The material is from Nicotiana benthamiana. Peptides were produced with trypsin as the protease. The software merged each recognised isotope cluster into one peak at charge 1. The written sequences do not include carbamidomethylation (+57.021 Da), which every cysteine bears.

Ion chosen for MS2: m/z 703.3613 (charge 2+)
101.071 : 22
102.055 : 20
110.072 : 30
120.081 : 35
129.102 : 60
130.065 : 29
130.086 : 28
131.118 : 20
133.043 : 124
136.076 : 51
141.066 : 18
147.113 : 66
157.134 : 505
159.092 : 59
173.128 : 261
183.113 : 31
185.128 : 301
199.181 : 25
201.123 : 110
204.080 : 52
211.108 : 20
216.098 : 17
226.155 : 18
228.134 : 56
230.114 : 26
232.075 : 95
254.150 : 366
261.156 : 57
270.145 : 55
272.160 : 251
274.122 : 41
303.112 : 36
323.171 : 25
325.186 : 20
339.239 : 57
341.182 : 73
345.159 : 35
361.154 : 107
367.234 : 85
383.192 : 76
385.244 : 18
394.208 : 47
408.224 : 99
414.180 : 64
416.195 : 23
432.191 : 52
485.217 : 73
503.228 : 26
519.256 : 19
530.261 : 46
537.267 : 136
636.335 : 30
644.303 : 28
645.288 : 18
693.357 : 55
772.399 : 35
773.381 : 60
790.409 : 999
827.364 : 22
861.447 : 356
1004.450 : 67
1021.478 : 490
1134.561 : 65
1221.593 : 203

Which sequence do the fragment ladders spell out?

Taking the precursor at m/z 703.3613 with its charge of 2+, we get a neutral mass of 1404.708 Da.

y series, reading in from the C-terminus, initial value water plus a proton (19.018):
y1 147.113: +128.095 = K
y2 261.156: +114.043 = N
y3 408.224: +147.068 = F
y4 537.267: +129.043 = E
y5 636.335: +99.068 = V
y6 693.357: +57.022 = G
y7 790.409: +97.052 = P
y8 861.447: +71.038 = A
y9 1021.478: +160.031 = C(+57.02)
y10 1134.561: +113.083 = L/I
y11 1221.593: +87.032 = S
Step from the last y ion to MH+: 184.12 = possibly A + L/I

Take a proton (1.007) as the start and read the b series from the N-terminus:
b2 185.128: +184.121 = possibly A + L/I
b3 272.160: +87.032 = S
b4 385.244: +113.084 = L/I

Result: [184.121]SLCAPGVEFNK, incomplete where a mass is shown. Any L could be I.

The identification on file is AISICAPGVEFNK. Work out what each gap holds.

AI weighs 184.121, for the gap of 184.121.
Peptide mass: 1404.707 Da (calculated).

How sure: 0.99
Peak labels:
y1: 147.113
y2: 261.156
y3: 408.224
y4: 537.267
y5: 636.335
y6: 693.357
y7: 790.409
y8: 861.447
y9: 1021.478
y10: 1134.561
y11: 1221.593
b2: 185.128
b3: 272.160
b4: 385.244
y1-H2O: 129.102
y1-NH3: 130.086
y4-H2O: 519.256
y7-H2O: 772.399
y7-NH3: 773.381
y9-NH3: 1004.450
b3-H2O: 254.150
b4-H2O: 367.234
a2: 157.134
int IS-CO: 173.128
int IS-H2O: 183.113
int IS: 201.123
int CA-CO: 204.080
int CA: 232.075
int IC: 274.122
int APGV: 325.186
int ICA: 345.159
int SIC: 361.154
int PGVE: 383.192
int SICA: 432.191
int PGVEF: 530.261
int PGVEFN: 644.303
E immonium: 102.055
F immonium: 120.081
C(cam) immonium: 133.043